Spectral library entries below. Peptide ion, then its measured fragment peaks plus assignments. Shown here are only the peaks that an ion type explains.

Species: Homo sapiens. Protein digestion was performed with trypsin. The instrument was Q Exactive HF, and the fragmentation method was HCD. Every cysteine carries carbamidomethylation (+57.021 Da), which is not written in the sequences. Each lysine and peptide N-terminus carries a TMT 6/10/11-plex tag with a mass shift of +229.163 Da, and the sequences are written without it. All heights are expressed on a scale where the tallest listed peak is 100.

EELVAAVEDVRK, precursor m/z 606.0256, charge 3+
<pre>
316.226;100 y3++
230.170;85 intact tag
601.339;48 b3
376.276;44 y1
488.255;42 b2
700.408;42 b4
771.445;37 b5
842.482;27 b6
359.213;18 b1
631.445;16 y3
1116.658;15 y8
515.350;13 y2-NH3
331.217;12 a1
1185.620;11 b9
460.260;10 a2
573.344;10 a3
614.418;8 y3-NH3
307.713;7 y3-NH3++
1215.726;7 y9
1045.621;7 y7
256.177;6 int. VR
229.118;6 int. VE
729.447;6 y4-NH3
672.414;6 a4
941.551;6 b7
858.490;6 y5-NH3
664.909;5 y10++
974.585;5 y6
243.134;4 int. EL
558.832;4 y8++
215.139;4 int. EL-CO
373.740;4 y4++
608.366;4 y9++
258.179;4 y2-NH3++
</pre>
ID confidence: very high, 99%

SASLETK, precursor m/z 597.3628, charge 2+
<pre>
230.170;100 intact tag
475.271;24 b3
376.276;22 y1
717.398;21 b5
477.323;21 y2
588.356;16 b4
317.202;15 b1
388.239;9 b2
606.366;9 y3
806.481;8 y5
877.519;7 y6
560.360;7 a4
719.451;7 y4
360.244;7 a2
447.276;6 a3
818.445;6 b6
289.207;6 a1
689.402;4 a5
570.346;4 b4-H2O
457.260;3 b3-H2O
</pre>
ID confidence: very high, 99%

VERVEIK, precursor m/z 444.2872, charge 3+
<pre>
230.170;100 intact tag
376.276;85 y1
597.356;64 b3-NH3
489.360;52 y2
329.239;38 b1
458.281;33 b2
618.403;31 y3
696.424;24 b4-NH3
307.695;23 b3++
421.750;23 b5++
825.467;22 b5-NH3
600.392;20 y3-H2O
301.244;16 a1
717.471;15 y4
437.289;12 y5++
112.087;10 immonium R-NH3
428.777;8 y5-NH3++
430.286;7 a2
501.811;7 y6++
229.119;7 int. VE
201.123;6 int. VE-CO
</pre>
ID confidence: very high, 99%

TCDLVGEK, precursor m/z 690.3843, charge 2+
<pre>
230.170;100 intact tag
606.276;95 b3
562.340;40 y3
719.359;39 b4
376.276;33 y1
818.428;23 b5
774.493;21 y5
661.408;19 y4
331.217;13 b1
875.449;10 b6
1004.492;9 b7
303.222;8 a1
790.432;8 a5
491.248;8 b2
505.318;7 y2
389.149;6 int. CDL
276.065;6 int. CD
889.519;6 y6
1049.548;6 y7
976.496;6 a7
681.378;5 precursor-H2O++
463.253;4 a2
544.329;3 y3-H2O
588.265;3 b3-H2O
</pre>
ID confidence: very high, 99%

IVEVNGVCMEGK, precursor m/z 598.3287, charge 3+
<pre>
571.365;100 b3
433.297;87 y2
841.498;71 b6
562.340;59 y3
230.170;52 intact tag
670.434;45 b4
343.254;38 b1
442.323;38 b2
784.476;34 b5
133.043;32 immonium C(cam)
693.380;30 y4
853.411;25 y5
315.259;16 a1
376.276;16 y1
544.329;14 y3-H2O
543.370;13 a3
264.084;11 int. CM-CO
940.566;11 b7
912.572;10 a7
642.439;8 a4
823.487;7 b6-H2O
652.423;7 b4-H2O
292.078;6 int. CM
172.072;5 int. NG
214.119;5 int. VN
414.328;5 a2
756.481;5 a5
813.504;4 a6
421.121;4 int. CME
923.539;4 b7-NH3
271.140;3 int. VNG
233.095;3 int. ME-CO
261.090;3 int. ME
836.382;3 y5-NH3
144.077;2 int. NG-CO
835.400;2 y5-H2O
</pre>
ID confidence: very high, 99%